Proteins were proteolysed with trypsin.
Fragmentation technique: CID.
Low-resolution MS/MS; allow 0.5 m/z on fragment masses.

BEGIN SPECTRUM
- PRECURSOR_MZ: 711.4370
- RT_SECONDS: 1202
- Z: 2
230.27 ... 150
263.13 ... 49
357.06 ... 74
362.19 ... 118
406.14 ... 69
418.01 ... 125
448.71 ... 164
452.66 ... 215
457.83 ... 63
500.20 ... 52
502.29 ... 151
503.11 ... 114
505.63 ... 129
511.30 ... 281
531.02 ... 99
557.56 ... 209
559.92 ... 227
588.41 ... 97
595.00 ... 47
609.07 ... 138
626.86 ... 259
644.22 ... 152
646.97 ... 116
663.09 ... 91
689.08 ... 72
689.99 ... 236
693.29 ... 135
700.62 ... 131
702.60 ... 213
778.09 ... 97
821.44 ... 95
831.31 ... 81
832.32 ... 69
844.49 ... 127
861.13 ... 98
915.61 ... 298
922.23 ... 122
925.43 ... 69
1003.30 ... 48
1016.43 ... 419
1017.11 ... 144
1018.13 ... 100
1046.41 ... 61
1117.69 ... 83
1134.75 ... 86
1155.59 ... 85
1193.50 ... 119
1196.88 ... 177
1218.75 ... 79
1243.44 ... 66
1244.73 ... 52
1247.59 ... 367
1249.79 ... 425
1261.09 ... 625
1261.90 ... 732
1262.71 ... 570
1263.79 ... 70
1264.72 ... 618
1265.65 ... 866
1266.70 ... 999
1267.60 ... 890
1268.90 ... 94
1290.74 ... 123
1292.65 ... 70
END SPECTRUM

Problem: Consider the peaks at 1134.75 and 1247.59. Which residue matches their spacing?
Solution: The difference is 112.84, which corresponds to leucine or isoleucine (L/I), residue mass 113.08.

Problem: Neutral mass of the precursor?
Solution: Evaluating 2 × (m/z − 1.00728) gives 1420.859 Da.

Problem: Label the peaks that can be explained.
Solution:
- 500.20: y4
- 644.22: y6
- 844.49: y8
- 915.61: y9
- 1016.43: y10
- 406.14: b1
- 922.23: b7
- 1134.75: b9
- 1247.59: b10
- 1003.30: b8-H2O
- 702.60: parent-H2O^2+

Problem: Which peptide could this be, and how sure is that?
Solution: [+304.2054]-TTASLGSVIIR
ID confidence: 0.99
Lower-ranked matches: n/a

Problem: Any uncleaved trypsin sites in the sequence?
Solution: The peptide contains none.

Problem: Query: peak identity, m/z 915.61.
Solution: The peak at m/z 915.61 is the ion y9, which here means the last 9 residues (ASLGSVIIR), charge 1+.